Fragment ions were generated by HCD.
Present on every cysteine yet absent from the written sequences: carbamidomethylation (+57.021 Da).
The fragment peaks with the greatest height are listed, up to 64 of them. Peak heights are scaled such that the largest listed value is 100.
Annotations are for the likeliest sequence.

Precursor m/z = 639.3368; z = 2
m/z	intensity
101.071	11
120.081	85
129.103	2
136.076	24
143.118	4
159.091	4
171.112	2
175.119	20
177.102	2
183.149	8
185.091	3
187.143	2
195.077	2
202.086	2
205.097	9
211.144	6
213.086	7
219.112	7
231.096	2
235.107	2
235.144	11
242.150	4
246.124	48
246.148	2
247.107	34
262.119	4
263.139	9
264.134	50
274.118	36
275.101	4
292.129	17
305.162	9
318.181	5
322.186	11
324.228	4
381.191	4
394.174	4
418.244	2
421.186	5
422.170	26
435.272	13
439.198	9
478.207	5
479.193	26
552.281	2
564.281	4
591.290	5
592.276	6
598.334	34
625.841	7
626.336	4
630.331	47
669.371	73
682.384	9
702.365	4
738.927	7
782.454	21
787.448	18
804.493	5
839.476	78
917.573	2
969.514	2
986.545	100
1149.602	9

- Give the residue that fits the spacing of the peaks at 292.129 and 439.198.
  A gap of 147.069 fits phenylalanine (F), residue mass 147.068.

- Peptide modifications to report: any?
  Nope.

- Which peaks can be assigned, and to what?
  y8 = 986.545, immonium F = 120.081, y7 = 839.476, y5 = 669.371, a2 = 264.134, parent-H2O++ = 630.331, b2-H2O = 274.118, y4 = 598.334, b4-NH3 = 479.193, b3-NH3 = 422.170, immonium Y = 136.076, y6 = 782.454, y1 = 175.119, b2 = 292.129, y3 = 435.272, y2 = 322.186, a1 = 101.071, internal FG = 205.097, y9 = 1149.602, y2-NH3 = 305.162, b3 = 439.198, b5-NH3 = 592.276, b3-H2O = 421.186, internal FGL = 318.181, b4-H2O = 478.207, b5-H2O = 591.290, internal GL-CO = 143.118, internal GLA = 242.150, b2-NH3 = 275.101, internal GL = 171.112, internal AY = 235.107, internal FG-CO = 177.102, y8-NH3 = 969.514, y3-NH3 = 418.244

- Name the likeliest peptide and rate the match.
  * QYFGLAYLFR, 99%

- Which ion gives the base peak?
  For m/z 986.545, the assignment is y8: the last 8 residues (FGLAYLFR), charge 1+.

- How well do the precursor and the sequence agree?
  Computed m/z 639.3375, giving -1.1 ppm error.

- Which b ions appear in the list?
  b2 and b3.